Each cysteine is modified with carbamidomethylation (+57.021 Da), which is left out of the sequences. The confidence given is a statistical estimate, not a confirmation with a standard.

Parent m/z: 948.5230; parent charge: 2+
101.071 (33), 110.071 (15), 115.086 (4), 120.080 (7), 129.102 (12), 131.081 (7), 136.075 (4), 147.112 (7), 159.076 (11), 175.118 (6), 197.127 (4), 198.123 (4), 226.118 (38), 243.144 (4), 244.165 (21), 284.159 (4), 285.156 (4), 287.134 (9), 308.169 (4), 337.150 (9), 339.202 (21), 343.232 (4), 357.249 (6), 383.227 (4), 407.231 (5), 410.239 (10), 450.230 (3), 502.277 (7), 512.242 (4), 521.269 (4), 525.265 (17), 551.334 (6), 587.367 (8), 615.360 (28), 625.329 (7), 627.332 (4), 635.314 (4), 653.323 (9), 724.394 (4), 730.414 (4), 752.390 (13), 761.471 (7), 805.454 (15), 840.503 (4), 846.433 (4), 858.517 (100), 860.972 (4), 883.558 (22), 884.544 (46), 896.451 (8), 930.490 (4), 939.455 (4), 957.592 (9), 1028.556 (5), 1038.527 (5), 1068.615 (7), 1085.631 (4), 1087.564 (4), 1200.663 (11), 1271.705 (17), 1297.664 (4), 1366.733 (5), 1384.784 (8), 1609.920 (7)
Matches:
1. SAQPQLADQVPPLGHLPK (99%)
Modified residues: none | Monoisotopic mass: 1895.0265 Da | Explained intensity: 70% | Species: Homo sapiens | Neutral mass: 1895.031 Da | Residues whose order the peaks leave open: S1-A2, P4-Q5, P12-L13, G14-H15
Peaks accounted for: 147.11 is y1; 244.17 is y2; 357.25 is y3; 551.33 is y5; 761.47 is y7; 858.52 is y8; 957.59 is y9; 1085.63 is y10; 1200.66 is y11; 1271.71 is y12; 1384.78 is y13; 1609.92 is y15; 805.45 is y15++; 159.08 is b2; 287.13 is b3; 512.24 is b5; 625.33 is b6; 939.46 is b9; 1038.53 is b10; 129.10 is y1-H2O; 1068.62 is y10-NH3; 860.97 is y16-NH3++; 131.08 is a2; 197.13 is internal VP; 198.12 is internal QP-CO; 226.12 is internal QP; 308.17 is internal LGH; 339.20 is internal PQL; 410.24 is internal PQLA; 502.28 is internal PPLGH; 525.27 is internal PQLAD; 615.36 is internal PPLGHL; 653.32 is internal PQLADQ; 101.07 is Imm-Q; 110.07 is Imm-H

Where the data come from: Taxonomy: Homo sapiens. The sample: run type: fraction series; strain: HCCLM3; material: cells; health: hepatocellular carcinoma; method: Q Exactive, data-dependent LC-MS/MS. The technique used to fragment the peptides was HCD.